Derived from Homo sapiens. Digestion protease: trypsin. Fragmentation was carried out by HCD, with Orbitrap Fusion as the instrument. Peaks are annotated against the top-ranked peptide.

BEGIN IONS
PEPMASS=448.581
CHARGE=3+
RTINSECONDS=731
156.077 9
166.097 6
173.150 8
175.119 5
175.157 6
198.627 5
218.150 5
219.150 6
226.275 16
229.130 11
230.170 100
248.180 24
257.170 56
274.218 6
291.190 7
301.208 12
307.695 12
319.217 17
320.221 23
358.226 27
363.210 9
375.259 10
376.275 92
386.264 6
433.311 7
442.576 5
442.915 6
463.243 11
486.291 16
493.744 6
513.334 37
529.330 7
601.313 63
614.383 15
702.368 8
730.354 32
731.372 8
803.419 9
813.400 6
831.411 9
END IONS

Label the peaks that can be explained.
ion	m/z
y1	376.275
y2	513.334
y2^2	257.170
y3	614.383
y3^2	307.695
b1	358.226
b2	486.291
b3	601.313
b4	730.354
b5	831.411
y4-H2O^2	363.210
b5-H2O	813.400
prec-H2O^3	442.576
cleaved tag	230.170

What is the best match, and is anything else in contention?
(tmt)-QQDETHK(tmt) (99%)